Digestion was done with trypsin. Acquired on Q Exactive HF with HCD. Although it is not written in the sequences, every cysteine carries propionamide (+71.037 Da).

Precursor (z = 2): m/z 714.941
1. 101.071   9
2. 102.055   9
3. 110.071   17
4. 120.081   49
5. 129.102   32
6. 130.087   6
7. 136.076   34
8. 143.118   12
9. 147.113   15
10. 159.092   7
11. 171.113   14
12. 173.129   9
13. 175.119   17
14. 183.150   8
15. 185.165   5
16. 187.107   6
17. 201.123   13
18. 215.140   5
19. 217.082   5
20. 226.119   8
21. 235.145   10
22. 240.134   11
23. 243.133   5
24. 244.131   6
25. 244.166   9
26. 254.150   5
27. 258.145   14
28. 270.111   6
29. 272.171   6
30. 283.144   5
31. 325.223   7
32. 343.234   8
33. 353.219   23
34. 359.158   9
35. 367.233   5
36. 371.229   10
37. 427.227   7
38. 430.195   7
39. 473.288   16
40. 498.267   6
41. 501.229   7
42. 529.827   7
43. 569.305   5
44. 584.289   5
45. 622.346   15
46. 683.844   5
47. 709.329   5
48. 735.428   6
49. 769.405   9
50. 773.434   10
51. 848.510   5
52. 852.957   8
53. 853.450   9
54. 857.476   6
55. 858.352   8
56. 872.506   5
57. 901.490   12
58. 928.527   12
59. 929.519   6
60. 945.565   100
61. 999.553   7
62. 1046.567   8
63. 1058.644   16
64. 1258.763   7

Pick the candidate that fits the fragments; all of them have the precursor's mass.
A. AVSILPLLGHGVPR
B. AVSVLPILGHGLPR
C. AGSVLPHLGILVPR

A, namely AVSILPLLGHGVPR. Matching the b and y ions to the spectrum gives 13 for A, 5 for B and 6 for C.

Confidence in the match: secure, 99%
Interpreted peaks:
m/z 175.119: y1
m/z 272.171: y2
m/z 622.346: y6
m/z 735.428: y7
m/z 848.510: y8
m/z 945.565: y9
m/z 473.288: y9++
m/z 1258.763: y12
m/z 171.113: b2
m/z 258.145: b3
m/z 371.229: b4
m/z 1058.644: b11
m/z 529.827: b11++
m/z 928.527: y9-NH3
m/z 240.134: b3-H2O
m/z 353.219: b4-H2O
m/z 143.118: a2
m/z 343.234: a4
m/z 173.129: int(SI-CO)
m/z 187.107: int(VS)
m/z 201.123: int(SI)
m/z 254.150: int(GVP)
m/z 110.071: H immonium